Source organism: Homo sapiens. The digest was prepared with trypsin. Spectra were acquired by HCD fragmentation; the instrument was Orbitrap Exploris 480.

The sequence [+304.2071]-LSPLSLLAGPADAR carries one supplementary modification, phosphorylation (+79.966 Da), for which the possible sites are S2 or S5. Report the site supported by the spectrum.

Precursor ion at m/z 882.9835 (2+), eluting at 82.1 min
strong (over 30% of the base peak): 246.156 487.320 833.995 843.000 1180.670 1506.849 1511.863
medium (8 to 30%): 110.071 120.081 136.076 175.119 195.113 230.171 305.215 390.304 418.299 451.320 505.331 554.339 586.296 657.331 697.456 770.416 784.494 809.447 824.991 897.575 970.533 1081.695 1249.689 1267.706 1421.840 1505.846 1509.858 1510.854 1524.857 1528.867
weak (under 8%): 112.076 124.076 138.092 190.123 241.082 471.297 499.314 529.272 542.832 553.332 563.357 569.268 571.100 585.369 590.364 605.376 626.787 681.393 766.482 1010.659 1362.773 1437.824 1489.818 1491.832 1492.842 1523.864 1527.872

Placement on S2 fits y10 at 970.533 and y12 at 1180.670; placement on S5 does not. It is on S2, making the peptide [+304.2071]-LS[+79.9663]PLSLLAGPADAR.

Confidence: 99%
Fragment annotation:
  175.119 y1
  246.156 y2
  305.215 whole tag
  390.304 a1
  418.299 b1
  487.320 b2-H3PO4
  529.272 y5
  569.268 y6-NH3
  586.296 y6
  657.331 y7
  697.456 b4-H3PO4
  770.416 y8
  784.494 b5-H3PO4
  833.995 prec-H3PO4++
  897.575 b6-H3PO4
  970.533 y10
  1010.659 b7-H3PO4
  1081.695 b8-H3PO4
  1180.670 y12
  1249.689 y13-H3PO4
  1421.840 b12-H3PO4